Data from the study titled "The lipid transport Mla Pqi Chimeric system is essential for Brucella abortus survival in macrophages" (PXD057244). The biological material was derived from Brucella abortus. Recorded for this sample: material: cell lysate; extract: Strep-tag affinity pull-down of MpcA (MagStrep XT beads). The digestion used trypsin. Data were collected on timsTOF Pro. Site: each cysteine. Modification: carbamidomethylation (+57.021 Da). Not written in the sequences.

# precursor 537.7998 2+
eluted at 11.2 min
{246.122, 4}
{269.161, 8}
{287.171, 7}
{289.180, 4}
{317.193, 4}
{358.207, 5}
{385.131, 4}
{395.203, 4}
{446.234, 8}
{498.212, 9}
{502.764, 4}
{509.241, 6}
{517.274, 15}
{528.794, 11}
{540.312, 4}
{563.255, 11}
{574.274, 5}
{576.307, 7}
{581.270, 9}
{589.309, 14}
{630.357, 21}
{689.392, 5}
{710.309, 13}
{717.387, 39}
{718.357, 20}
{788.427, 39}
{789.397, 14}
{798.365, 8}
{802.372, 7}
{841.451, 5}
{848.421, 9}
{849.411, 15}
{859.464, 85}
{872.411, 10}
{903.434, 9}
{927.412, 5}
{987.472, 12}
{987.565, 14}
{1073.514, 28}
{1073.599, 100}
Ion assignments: 269.161 b3-H2O | 287.171 b3 | 317.193 y3 | 358.207 b4 | 446.234 y4 | 517.274 y5 | 528.794 p-H2O++ | 540.312 b6-H2O | 630.357 y6 | 717.387 y7 | 788.427 y8 | 841.451 y9-H2O | 859.464 y9 | 987.565 y10
Match: SKAASIAEAAR (99%)
Modified residues: none
Mass error: +2.0 ppm
Explained intensity: 44%
Species: Brucella abortus
Observed mass: 1073.585 Da
Residues the ladder does not order: A9-R11
Further peaks fit a co-eluting peptide: AHGDLSENAEYHAAK, 3+, precursor 538.25. Ions: 581.270 b6 | 589.309 y5 | 710.309 b7 | 718.357 y6 | 903.434 y8